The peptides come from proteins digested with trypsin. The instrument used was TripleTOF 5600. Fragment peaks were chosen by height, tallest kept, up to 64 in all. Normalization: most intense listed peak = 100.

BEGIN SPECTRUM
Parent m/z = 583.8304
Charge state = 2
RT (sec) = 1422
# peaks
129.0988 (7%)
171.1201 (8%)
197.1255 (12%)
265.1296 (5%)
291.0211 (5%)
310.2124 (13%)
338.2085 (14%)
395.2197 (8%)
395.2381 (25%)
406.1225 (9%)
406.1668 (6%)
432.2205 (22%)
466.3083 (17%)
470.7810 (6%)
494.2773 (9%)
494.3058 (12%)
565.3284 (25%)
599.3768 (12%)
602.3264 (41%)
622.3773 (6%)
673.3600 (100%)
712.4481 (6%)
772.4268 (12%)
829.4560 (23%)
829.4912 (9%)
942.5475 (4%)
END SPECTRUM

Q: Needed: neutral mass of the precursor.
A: From (m/z − 1.00728) × 2 we get 1165.646 Da.

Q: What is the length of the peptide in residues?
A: It has 12 residues.

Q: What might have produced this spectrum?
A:
- (pyro)-QLIGVAGLGAER (0.99)

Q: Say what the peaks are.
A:
a2 197.1255
a3 310.2124
b3 338.2085
b4 395.2197
y4 432.2205
a5 466.3083
b5 494.3058
b6 565.3284
y6 602.3264
b7 622.3773
y7 673.3600
y8 772.4268
y9 829.4560
y10 942.5475

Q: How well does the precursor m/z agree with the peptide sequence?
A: Using the theoretical m/z of 583.8300, one obtains an error of +0.6 ppm.

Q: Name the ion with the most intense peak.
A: The ion y7 gives the peak at m/z 673.3600; it corresponds to the last 7 residues (AGLGAER), charge 1+.